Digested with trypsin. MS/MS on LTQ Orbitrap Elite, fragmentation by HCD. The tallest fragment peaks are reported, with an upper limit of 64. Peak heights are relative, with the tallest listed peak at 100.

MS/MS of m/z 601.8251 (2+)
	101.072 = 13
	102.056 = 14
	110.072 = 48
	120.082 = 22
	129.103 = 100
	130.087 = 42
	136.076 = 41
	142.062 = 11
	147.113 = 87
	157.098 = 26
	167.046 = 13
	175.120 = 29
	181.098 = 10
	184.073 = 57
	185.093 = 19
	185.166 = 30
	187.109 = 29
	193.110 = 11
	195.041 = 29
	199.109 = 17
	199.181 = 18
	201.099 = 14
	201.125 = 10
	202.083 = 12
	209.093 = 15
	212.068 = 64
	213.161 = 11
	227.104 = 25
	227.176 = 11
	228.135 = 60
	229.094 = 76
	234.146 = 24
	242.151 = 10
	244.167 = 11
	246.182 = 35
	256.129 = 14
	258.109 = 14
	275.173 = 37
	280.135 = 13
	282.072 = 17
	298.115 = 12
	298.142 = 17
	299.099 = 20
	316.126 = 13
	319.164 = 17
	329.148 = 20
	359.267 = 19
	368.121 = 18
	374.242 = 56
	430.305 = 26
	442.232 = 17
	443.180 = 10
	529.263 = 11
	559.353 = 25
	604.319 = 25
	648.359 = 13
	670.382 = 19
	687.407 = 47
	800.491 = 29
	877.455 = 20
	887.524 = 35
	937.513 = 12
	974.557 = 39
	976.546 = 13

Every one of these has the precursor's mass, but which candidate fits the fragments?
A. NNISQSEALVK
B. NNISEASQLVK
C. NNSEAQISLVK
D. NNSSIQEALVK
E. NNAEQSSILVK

Option D, NNSSIQEALVK. Matched b and y ions: 7 for A, 5 for B, 7 for C, 11 for D and 5 for E.

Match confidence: near certain, 99%
Assigned peaks:
imm. Q 101.072
imm. E 102.056
y1-H2O 129.103
y1-NH3 130.087
y1 147.113
a2 201.099
b2-NH3 212.068
b2 229.094
y2 246.182
b3-H2O 298.115
b3-NH3 299.099
b3 316.126
int QEA 329.148
y3 359.267
y4 430.305
int IQEA 442.232
y5 559.353
y6-NH3 670.382
y6 687.407
y7 800.491
y8 887.524
y9 974.557